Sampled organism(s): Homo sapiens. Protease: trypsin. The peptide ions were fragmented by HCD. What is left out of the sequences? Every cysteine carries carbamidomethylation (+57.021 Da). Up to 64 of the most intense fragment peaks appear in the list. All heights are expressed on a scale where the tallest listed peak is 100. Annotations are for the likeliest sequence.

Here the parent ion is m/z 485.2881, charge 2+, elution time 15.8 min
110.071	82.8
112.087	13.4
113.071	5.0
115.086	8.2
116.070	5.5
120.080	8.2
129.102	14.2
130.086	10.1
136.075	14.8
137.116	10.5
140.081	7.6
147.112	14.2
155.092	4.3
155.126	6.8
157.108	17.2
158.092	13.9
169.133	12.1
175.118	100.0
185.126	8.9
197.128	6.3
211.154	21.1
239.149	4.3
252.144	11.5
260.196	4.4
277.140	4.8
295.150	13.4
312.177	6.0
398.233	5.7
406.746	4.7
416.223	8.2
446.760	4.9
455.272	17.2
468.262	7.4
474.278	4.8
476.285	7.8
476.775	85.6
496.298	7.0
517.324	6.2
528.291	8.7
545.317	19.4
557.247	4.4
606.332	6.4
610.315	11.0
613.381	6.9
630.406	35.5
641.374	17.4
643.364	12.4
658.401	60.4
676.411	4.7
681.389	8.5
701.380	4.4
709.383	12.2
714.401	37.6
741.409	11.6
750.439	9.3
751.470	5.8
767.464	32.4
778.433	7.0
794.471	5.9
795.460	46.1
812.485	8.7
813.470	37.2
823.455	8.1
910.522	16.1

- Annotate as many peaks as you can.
  175.118 [y1], 312.177 [y2], 496.298 [y4], 643.364 [y5], 714.401 [y6], 813.470 [y7], 474.278 [b4], 545.317 [b5], 658.401 [b6], 795.460 [b7], 398.233 [b7 2+], 157.108 [y1-H2O], 158.092 [y1-NH3], 295.150 [y2-NH3], 239.149 [b2-NH3], 528.291 [b5-NH3], 641.374 [b6-NH3], 778.433 [b7-NH3], 517.324 [a5], 630.406 [a6], 767.464 [a7], 476.285 [precursor-H2O 2+], 476.775 [precursor-NH3 2+], 185.126 [AL internal], 110.071 [H immonium], 112.087 [R-NH3 immonium], 120.080 [F immonium]

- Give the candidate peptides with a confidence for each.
  1. RVAFALHR 0.99

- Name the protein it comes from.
  WASH complex subunit 5 (WASHC5, Q12768), residues 717 to 724.

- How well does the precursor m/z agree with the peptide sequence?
  From the calculated m/z, 485.2907, an error of -5.3 ppm follows.

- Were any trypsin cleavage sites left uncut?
  Missed cleavages: 1; C-terminal to R1.

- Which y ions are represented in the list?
  y1, y2, y4, y5, y6 and y7.